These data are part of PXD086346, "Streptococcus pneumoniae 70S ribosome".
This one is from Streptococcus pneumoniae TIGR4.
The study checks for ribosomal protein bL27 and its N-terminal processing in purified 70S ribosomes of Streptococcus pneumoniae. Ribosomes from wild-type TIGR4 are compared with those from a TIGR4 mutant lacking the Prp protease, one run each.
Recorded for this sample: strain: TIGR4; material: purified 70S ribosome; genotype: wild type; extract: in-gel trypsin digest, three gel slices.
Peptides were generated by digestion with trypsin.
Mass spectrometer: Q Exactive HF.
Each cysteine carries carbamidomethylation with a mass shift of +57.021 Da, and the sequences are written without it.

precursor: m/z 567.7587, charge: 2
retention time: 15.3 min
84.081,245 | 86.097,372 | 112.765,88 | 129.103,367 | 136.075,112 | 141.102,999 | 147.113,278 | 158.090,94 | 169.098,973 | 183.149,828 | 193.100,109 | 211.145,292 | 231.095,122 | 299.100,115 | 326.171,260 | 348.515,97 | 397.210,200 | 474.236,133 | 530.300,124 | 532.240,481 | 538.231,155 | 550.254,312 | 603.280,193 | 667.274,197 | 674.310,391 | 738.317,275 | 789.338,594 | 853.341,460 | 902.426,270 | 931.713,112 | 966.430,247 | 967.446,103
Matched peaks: 86.097 [imm(L/I)], 141.102 [a2], 158.090 [y1-17], 169.098 [b2], 183.149 [int. PL-28], 211.145 [int. PL], 326.171 [int. PLD], 397.210 [b4], 474.236 [y4-64], 532.240 [y9^2+], 538.231 [y4], 603.280 [y5-64], 667.274 [y5], 674.310 [y6-64], 738.317 [y6], 789.338 [y7-64], 853.341 [y7], 902.426 [y8-64], 966.430 [y8]
Shortlist: {"APLDAEEM(ox)SR": 0.99}
Calculated monoisotopic mass: 1133.5023 Da
Mass error: +0.5 ppm
Matched intensity: 77%
Bonds covered: 6 of 9
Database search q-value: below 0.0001
Protein match: Magnesium transporter, CorA family (SP_0185, A0A0H2UNC1)
Location: 50-59
Species: Streptococcus pneumoniae
Measured neutral mass: 1133.503 Da
Order not fixed by the main ion series: E7-R10